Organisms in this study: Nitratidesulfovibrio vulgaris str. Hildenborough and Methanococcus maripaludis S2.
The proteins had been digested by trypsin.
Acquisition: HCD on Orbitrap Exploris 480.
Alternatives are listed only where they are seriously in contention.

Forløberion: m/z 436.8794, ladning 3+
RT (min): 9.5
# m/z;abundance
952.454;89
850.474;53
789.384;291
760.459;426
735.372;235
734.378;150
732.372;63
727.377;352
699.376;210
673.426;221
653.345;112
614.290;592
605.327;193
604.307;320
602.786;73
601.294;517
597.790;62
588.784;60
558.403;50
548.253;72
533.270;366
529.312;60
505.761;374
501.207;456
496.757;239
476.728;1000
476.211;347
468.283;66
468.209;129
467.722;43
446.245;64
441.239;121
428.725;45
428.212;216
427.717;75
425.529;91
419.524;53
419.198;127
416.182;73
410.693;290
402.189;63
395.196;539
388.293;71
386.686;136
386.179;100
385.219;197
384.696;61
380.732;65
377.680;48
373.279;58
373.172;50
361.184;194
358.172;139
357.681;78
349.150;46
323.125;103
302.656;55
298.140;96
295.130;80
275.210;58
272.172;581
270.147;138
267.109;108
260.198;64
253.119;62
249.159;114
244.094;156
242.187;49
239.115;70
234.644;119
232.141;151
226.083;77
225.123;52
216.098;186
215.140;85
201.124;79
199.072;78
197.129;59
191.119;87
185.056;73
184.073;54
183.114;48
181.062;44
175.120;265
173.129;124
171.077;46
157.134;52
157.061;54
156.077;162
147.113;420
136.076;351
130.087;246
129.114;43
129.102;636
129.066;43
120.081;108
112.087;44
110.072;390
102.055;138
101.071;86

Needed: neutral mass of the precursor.
Neutral mass = 3 × (m/z − 1.00728) = 1307.616 Da.

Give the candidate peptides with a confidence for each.
NELYGQKDEGR [99%]

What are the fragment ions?
101.071 → immonium Q
102.055 → immonium E
112.087 → immonium R-NH3
129.114 → immonium R
136.076 → immonium Y
175.120 → y1
216.098 → a2
226.083 → b2-H2O
232.141 → y2
244.094 → b2
302.656 → y5++
349.150 → internal YGQ
357.681 → y6-H2O++
358.172 → y6-NH3++
361.184 → y3
373.172 → internal KDE
386.686 → y7-NH3++
395.196 → y7++
467.722 → y8-H2O++
476.211 → y4
476.728 → y8++
533.270 → y9++
588.784 → y10-H2O++
597.790 → y10++
604.307 → y5
732.372 → y6
789.384 → y7
952.454 → y8

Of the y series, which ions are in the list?
y1, y2, y3, y4, y5, y6, y7, y8, y9 and y10.

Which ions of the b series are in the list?
b2.

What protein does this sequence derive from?
2-hydroxyglutaryl-CoA dehydratase (Component D) related protein (MMP0346, Q6M0C5, Methanococcus maripaludis), residues 19 to 29.

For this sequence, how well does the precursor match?
The calculated m/z comes out at 436.8775, for an error of +4.4 ppm.